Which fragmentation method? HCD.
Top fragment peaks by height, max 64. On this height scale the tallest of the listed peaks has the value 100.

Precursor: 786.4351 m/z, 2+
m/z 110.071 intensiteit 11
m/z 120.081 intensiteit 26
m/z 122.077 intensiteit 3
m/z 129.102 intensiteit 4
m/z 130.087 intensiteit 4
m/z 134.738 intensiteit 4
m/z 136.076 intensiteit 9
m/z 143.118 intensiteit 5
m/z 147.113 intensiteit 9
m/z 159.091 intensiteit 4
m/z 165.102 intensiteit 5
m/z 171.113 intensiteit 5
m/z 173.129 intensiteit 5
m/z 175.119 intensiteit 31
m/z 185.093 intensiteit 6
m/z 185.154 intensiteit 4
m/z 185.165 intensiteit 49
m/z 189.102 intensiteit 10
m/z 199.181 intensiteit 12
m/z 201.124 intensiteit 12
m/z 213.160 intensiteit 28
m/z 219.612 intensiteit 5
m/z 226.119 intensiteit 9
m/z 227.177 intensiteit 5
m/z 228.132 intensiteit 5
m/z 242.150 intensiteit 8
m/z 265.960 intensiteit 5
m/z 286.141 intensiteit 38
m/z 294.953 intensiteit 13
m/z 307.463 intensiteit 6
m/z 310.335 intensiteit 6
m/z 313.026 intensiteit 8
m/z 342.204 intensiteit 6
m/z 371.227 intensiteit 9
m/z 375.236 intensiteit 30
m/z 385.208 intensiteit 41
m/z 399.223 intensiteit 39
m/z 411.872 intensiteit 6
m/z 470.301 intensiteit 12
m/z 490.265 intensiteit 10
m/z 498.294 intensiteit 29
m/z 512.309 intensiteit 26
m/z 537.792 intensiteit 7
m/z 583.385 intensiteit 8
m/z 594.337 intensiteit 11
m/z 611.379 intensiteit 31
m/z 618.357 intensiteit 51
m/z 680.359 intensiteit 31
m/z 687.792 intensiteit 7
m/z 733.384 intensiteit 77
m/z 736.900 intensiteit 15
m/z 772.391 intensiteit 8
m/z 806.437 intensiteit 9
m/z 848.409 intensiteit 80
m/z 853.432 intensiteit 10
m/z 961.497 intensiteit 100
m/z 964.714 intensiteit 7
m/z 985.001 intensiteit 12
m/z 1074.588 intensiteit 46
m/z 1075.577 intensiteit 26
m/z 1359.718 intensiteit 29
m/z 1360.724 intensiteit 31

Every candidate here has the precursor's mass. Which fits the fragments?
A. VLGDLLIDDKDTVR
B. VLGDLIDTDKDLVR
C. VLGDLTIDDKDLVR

Pick A, VLGDLLIDDKDTVR.

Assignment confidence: very high, 99%
Marked peaks: 175.119 y1+ +R, 375.236 y3+ +TV, 490.265 y4+ +D, 618.357 y5+ +K, 733.384 y6+ +D, 848.409 y7+ +D, 961.497 y8+ +I, 1074.588 y9+ +L, 537.792 y9++, 594.337 y10++ +L, 1359.718 y12+ +GD, 680.359 y12++, 736.900 y13++ +L, 213.160 b2+ +VL, 385.208 b4+ +GD, 498.294 b5+ +L, 611.379 b6+ +L, 185.165 a2+, 470.301 a5+, 583.385 a6+, 143.118 int(LG-CO), 171.113 int(LG), 173.129 int(TV-CO), 199.181 int(LL-CO), 201.124 int(TV), 227.177 int(LL), 286.141 int(LGD), 342.204 int(DLL), 399.223 int(LGDL), 1360.724 y12+ M+1